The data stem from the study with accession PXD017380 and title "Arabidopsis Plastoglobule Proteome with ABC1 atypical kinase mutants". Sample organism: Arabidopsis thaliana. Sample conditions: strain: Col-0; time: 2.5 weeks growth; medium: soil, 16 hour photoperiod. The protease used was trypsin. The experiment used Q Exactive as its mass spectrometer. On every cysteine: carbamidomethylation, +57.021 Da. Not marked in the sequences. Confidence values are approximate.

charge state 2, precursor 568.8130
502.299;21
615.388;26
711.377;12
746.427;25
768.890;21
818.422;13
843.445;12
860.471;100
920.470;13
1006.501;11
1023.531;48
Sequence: IYNMIDVLR
Conf.: firm, 99%
Other candidates: none
Modifications: none
Molecular formula: C51H85N13O14S
Theoretical neutral mass: 1135.6060 Da
Bonds covered: 5 of 8
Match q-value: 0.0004
Precursor neutral mass: 1135.611 Da
Residues the ladder does not order: D6-R9
Interpreted peaks: 502.299 = y4+; 615.388 = y5+; 746.427 = y6+; 860.471 = y7+; 1023.531 = y8+; 843.445 = y7-NH3+; 1006.501 = y8-NH3+